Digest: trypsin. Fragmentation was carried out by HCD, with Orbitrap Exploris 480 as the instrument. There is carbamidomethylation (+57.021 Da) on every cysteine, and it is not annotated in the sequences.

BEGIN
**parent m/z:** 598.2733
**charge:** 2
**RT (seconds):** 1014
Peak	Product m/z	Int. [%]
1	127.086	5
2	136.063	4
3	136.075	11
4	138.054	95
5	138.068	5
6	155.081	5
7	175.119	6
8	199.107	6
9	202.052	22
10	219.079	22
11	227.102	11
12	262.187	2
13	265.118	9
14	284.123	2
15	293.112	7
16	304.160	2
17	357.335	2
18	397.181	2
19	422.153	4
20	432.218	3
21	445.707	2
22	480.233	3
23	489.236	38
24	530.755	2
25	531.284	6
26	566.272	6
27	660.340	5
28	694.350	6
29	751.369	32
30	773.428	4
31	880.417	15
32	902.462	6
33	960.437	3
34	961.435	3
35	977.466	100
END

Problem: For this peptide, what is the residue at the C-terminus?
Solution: Arginine [R].

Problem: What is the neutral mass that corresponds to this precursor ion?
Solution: The calculation (m/z − 1.00728) × 2 returns 1194.532 Da.

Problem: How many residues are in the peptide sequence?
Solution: 10 residues.

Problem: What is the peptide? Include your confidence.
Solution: AM[Oxidation]PEGYVQER
Confidence in the match: 0.99
Also possible: none close

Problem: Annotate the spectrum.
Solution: y1 +R (175.12); y2 +E (304.16); y3 +Q (432.22); y4 +V (531.28); y5 +Y (694.35); y6 +G (751.37); y7 +E (880.42); y8 +P (977.47); y8^2 (489.24); b2 +AM[Oxidation] (219.08); y8-NH3 (960.44); y8-H2O^2 (480.23); b2-CH4SO (155.08); parent-CH4SO^2 (566.27); internal PE-CO (199.11); internal PE (227.10); internal PEG (284.12); imm Y (136.08)

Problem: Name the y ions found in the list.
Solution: y1, y2, y3, y4, y5, y6, y7 and y8.

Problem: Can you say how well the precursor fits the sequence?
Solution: Calculated m/z 598.2742 implies an error of -1.6 ppm.